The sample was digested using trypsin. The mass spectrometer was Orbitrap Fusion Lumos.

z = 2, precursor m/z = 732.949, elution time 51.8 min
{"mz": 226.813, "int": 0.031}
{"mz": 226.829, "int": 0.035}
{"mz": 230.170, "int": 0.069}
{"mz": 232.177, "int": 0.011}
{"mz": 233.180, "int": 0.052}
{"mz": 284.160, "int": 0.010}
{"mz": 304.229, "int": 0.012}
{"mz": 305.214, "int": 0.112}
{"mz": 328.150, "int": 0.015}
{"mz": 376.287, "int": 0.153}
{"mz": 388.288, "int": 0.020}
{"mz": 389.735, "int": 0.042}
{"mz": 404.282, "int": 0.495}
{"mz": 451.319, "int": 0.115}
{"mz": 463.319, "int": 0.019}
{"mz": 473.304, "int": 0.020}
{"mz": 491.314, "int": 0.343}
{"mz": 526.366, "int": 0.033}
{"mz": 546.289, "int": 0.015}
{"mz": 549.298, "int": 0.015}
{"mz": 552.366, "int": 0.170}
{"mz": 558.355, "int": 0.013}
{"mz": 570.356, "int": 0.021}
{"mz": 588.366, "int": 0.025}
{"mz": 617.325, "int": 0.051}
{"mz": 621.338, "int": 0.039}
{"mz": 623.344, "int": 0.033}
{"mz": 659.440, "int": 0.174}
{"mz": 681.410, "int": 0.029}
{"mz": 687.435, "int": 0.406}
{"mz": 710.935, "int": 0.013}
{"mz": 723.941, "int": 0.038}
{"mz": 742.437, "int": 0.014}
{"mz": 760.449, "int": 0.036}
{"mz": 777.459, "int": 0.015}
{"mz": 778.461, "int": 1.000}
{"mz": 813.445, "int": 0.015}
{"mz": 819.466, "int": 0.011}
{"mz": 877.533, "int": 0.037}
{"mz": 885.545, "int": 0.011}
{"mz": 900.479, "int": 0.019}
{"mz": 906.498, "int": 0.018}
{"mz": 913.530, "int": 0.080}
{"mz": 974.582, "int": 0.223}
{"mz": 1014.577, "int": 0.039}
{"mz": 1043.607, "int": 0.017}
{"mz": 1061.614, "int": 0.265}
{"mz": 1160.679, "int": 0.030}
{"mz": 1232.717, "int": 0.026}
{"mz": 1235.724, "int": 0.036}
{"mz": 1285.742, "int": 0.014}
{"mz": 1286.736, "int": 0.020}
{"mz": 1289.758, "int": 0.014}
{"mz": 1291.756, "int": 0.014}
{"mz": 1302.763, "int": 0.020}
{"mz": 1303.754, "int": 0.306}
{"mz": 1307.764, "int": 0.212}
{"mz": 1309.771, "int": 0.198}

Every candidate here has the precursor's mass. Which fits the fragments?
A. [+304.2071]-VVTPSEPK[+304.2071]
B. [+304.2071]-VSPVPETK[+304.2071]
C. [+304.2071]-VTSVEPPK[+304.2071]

[+304.2071]-VSPVPETK[+304.2071] (B).

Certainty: 99%
Explained peaks: 451.32 y1, 552.37 y2, 681.41 y3, 778.46 y4, 389.74 y4²⁺, 877.53 y5, 974.58 y6, 1061.61 y7, 404.28 b1, 491.31 b2, 588.37 b3, 687.44 b4, 913.53 b6, 1014.58 b7, 760.45 y4-H2O, 1043.61 y7-H2O, 473.30 b2-H2O, 570.36 b3-H2O, 376.29 a1, 463.32 a2, 659.44 a4, 723.94 p-H2O²⁺, 284.16 internal SPV, 328.15 internal PET, 305.21 tag ion